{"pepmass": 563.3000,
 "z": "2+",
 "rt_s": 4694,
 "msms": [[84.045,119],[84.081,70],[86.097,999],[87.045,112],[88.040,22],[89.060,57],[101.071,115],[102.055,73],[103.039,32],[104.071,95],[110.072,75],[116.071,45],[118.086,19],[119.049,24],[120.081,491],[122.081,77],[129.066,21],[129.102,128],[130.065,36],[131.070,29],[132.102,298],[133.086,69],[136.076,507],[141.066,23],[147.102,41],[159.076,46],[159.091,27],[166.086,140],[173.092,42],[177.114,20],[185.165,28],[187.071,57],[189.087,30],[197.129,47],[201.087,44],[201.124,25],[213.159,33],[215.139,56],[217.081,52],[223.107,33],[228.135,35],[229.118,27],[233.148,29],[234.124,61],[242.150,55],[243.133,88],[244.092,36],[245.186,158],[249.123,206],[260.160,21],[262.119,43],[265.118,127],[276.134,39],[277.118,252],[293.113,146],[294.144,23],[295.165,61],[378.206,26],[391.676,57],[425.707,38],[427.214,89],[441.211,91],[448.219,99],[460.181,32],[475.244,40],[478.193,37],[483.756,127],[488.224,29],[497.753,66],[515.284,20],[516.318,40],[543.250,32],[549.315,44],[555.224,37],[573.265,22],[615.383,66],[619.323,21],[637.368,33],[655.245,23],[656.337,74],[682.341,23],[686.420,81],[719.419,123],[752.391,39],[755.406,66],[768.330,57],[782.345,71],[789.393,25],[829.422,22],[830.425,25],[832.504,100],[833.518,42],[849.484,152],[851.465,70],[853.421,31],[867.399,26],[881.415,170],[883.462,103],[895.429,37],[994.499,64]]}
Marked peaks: 132.10 = y_1, 516.32 = y_4, 615.38 = y_5, 686.42 = y_6, 849.48 = y_7, 277.12 = b_2, 895.43 = b_7, 448.22 = b_7(2+), 994.50 = b_8, 497.75 = b_8(2+), 213.16 = y_2-H2O, 249.12 = a_2, 201.12 = int. VE-CO, 229.12 = int. VE, 265.12 = int. EY-CO, 293.11 = int. EY, 84.05 = immonium E-H2O, 86.10 = immonium L/I, 102.06 = immonium E, 120.08 = immonium F, 136.08 = immonium Y
Interpretation: FEYAVERVL
Certainty: 99%
Mods: none
Molecular formula: C53H80N12O15
Calculated mass: 1124.5866 Da
Precursor mass error: -1.0 ppm
Matched intensity: 48%
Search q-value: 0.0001
Measured neutral mass: 1124.585 Da
Residues whose order the peaks leave open: F1-E2, E6-R7

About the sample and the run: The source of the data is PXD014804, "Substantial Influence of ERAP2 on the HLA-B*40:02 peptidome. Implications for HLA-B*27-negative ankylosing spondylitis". Source organism: Homo sapiens. The study asks how the aminopeptidase ERAP2 shapes the peptide repertoire presented by HLA-B*40:02, an MHC class I allele linked to ankylosing spondylitis. HLA-B*40:02-bound peptides from wild-type and CRISPR ERAP2-knockout C1R-B*40:02 transfectant cells were compared by label-free quantitative LC-MS/MS, with three independent preparations per cell line. The sample: strain: HMy2.C1R transfected with HLA-B*40:02; material: B lymphoblastoid cells; extract: HLA class I-bound peptides (W6/32 immunoaffinity, acid elution). These are peptides measured without any protease digest. MS2 spectra: HCD, acquired on Q Exactive.